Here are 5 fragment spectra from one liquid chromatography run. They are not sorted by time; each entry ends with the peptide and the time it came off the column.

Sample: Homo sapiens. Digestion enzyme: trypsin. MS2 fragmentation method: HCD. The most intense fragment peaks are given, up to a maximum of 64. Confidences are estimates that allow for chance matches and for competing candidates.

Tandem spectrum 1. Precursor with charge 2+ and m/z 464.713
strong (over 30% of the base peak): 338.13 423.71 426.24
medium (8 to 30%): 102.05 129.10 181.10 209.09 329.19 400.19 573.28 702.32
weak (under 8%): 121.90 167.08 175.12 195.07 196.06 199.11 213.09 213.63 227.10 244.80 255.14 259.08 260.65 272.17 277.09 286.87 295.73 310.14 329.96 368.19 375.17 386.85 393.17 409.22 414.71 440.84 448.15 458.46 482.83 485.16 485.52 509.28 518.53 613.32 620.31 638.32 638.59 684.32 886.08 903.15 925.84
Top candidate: EPEM[+15.9949]PGPR (0.99)
Fragment ions:
102.05  a1
175.12  y1
199.11  a2
209.09  b2-H2O
213.63  y4^2
227.10  b2
255.14  y2-NH3
259.08  int EM[+15.9949]-H2O
272.17  y2
277.09  int EM[+15.9949]
329.19  y3
338.13  b3-H2O
368.19  y7-CH4SO^2
400.19  y7^2
409.22  y4-NH3
426.24  y4
485.16  b4-H2O
509.28  y5-CH4SO
573.28  y5
638.32  y6-CH4SO
684.32  y6-H2O
702.32  y6
Retention time: 31.6 min

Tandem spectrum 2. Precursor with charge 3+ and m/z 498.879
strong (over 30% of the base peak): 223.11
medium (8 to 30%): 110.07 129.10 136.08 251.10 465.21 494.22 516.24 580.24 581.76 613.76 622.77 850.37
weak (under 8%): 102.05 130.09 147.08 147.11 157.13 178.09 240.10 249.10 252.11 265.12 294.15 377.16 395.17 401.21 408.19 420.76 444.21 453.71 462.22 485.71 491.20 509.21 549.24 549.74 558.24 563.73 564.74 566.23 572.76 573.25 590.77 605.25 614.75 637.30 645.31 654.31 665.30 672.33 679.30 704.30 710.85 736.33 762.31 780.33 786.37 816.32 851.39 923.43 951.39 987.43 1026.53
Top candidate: SYEQHNGVDGNM[+15.9949]K (0.99)
Fragment ions:
102.05  immonium E
110.07  immonium H
129.10  y1-H2O
130.09  y1-NH3
136.08  immonium Y
147.11  y1
223.11  a2
251.10  b2
252.11  int HN
294.15  y2
377.16  int EQH-H2O
395.17  int EQH
401.21  y4-CH4SO
408.19  y3
462.22  y9-CH4SO^2
465.21  y4
485.71  y9-NH3^2
494.22  y9^2
509.21  int EQHN
516.24  y5-CH4SO
549.24  y10-H2O^2
549.74  y10-NH3^2
558.24  y10^2
580.24  y5
590.77  y11-CH4SO^2
613.76  y11-H2O^2
622.77  y11^2
672.33  y7-CH4SO
679.30  y6
704.30  y12^2
736.33  y7
786.37  y8-CH4SO
816.32  b7
850.37  y8
923.43  y9-CH4SO
987.43  y9
Retention time: 31.2 min

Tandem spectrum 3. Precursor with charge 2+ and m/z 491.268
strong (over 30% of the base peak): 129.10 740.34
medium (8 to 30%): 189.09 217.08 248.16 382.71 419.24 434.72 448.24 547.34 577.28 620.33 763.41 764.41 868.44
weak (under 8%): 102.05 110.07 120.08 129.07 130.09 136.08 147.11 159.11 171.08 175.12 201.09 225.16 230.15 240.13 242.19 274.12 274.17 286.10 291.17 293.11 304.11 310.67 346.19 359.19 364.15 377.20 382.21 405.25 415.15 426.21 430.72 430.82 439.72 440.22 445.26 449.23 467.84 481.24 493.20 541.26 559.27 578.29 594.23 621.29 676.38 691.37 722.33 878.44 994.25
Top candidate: LKYEAETK (0.99)
Fragment ions:
102.05  immonium E
129.10  y1-H2O
130.09  y1-NH3
136.08  immonium Y
147.11  y1
225.16  b2-NH3
230.15  y2-H2O
242.19  b2
248.16  y2
359.19  y3-H2O
364.15  int YEA
377.20  y3
405.25  b3
426.21  y7-NH3^2
434.72  y7^2
448.24  y4
493.20  int YEAE
577.28  y5
722.33  y6-H2O
740.34  y6
868.44  y7
Retention time: 39.7 min

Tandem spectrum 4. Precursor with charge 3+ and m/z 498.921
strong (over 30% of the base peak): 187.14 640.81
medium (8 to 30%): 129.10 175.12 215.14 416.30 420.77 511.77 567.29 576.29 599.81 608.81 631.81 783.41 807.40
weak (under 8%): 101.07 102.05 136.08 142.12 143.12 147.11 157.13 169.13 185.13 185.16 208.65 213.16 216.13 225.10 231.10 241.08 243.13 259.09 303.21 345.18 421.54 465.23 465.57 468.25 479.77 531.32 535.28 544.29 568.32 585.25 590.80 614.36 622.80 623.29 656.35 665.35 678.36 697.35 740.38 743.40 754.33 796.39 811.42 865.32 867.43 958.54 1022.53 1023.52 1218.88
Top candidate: TLEESKEM[+15.9949]DIKR (0.99)
Fragment ions:
102.05  immonium E
175.12  y1
187.14  a2
208.65  y3^2
215.14  b2
216.13  int SK
231.10  int EE-CO
241.08  int EE-H2O
243.13  int LE
259.09  int EE
303.21  y2
345.18  int ESK
416.30  y3
465.23  y11^3
465.57  y11^3 iso1
468.25  y7^2
479.77  y8-CH4SO^2
511.77  y8^2
531.32  y4
544.29  y9-CH4SO^2
567.29  y9-H2O^2
576.29  y9^2
608.81  y10-CH4SO^2
614.36  y5-CH4SO
631.81  y10-H2O^2
640.81  y10^2
665.35  y11-CH4SO^2
678.36  y5
697.35  y11^2
743.40  y6-CH4SO
807.40  y6
1022.53  y8
Retention time: 41.3 min

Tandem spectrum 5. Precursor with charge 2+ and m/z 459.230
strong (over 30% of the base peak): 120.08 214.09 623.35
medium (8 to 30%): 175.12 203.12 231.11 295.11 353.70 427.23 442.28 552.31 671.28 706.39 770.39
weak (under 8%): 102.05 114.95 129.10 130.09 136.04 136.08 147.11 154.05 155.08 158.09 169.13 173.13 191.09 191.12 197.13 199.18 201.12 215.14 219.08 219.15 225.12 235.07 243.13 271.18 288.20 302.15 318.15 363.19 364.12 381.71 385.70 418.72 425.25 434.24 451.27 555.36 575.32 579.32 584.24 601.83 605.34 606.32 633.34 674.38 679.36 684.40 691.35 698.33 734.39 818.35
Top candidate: FM[+15.9949]ATYLR (0.99)
Fragment ions:
120.08  immonium F
136.08  immonium Y
158.09  y1-NH3
175.12  y1
191.09  int M[+15.9949]A-CO
219.08  int M[+15.9949]A
231.11  b2-CH4SO
271.18  y2-NH3
288.20  y2
295.11  b2
302.15  b3-CH4SO
353.70  y6-CH4SO^2
385.70  y6^2
427.23  prec-CH4SO^2
434.24  y3-NH3
451.27  y3
552.31  y4
605.34  y5-H2O
606.32  y5-NH3
623.35  y5
706.39  y6-CH4SO
770.39  y6
Retention time: 70.9 min